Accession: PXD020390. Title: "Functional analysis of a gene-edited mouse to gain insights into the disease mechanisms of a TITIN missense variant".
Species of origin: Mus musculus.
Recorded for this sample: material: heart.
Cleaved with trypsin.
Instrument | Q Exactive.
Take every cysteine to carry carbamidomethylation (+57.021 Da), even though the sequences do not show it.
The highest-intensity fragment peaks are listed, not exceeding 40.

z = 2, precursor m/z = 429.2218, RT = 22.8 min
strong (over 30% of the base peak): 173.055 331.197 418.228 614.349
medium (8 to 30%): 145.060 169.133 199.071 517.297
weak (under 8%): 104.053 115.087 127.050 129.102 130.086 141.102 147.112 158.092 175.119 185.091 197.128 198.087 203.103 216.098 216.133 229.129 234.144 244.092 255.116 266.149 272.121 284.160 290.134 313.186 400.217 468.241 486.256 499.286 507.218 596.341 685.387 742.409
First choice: N(deam)GAPVSPSK (confidence 0.99)
Modifications: deamidation on N1 | Calculated monoisotopic mass: 856.4290 Da | Explained intensity: 91% | Bond coverage: 8 of 8 | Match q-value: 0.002 | Organism: Mus musculus | Observed mass: 856.429 Da | Residues the ladder does not order: none
What each peak is:
- 614.349: y6
- 173.055: b2
- 331.197: y3
- 418.228: y4
- 145.060: a2
- 517.297: y5
- 169.133: int(PV-28)
- 313.186: y3-18
- 284.160: int(PVS)
- 234.144: y2
- 129.102: y1-18
- 596.341: y6-18
- 197.128: int(PV)
- 400.217: y4-18
- 147.112: y1
- 185.091: int(SP)
- 742.409: y8
- 244.092: b3
- 216.098: a3
- 685.387: y7
- 130.086: y1-17
- 216.133: y2-18
- 468.241: int(PVSPS)
- 499.286: y5-18
- 272.121: int(SPS)
- 266.149: int(PVS-18)